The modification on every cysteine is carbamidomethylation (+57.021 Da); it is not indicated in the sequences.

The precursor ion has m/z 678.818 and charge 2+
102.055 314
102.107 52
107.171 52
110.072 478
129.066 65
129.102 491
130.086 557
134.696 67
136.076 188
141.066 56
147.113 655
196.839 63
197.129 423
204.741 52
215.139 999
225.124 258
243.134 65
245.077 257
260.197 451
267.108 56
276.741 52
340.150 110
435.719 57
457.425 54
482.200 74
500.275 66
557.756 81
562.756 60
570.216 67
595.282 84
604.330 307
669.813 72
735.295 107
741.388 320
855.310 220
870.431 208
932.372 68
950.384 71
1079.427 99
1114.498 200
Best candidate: ELDEEHSQELK - 99%
Formula: C56H89N15O24; Share of listed intensity explained: 80%; Bonds covered: 6 of 10; From protein: STE20-like serine/threonine-protein kinase (Slk, O54988)
Peak labels: 102.055 a1 | 110.072 Imm-H | 129.102 y1-H2O | 130.086 y1-NH3 | 147.113 y1 | 215.139 a2 | 225.124 b2-H2O | 243.134 b2 | 245.077 DE internal | 260.197 y2 | 267.108 EH internal | 340.150 b3-H2O | 435.719 y7²⁺ | 482.200 EHSQ internal | 500.275 y4-NH3 | 557.756 y9²⁺ | 604.330 y5 | 669.813 prec-H2O²⁺ | 735.295 b6-H2O | 741.388 y6 | 870.431 y7 | 950.384 b8-H2O | 1079.427 b9-H2O | 1114.498 y9

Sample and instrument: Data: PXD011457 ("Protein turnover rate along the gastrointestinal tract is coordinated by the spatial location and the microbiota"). The sample originates from Mus musculus. The sample: fraction: SAX fraction pH 3. Proteins were subjected to digestion with trypsin. Acquired with HCD fragmentation.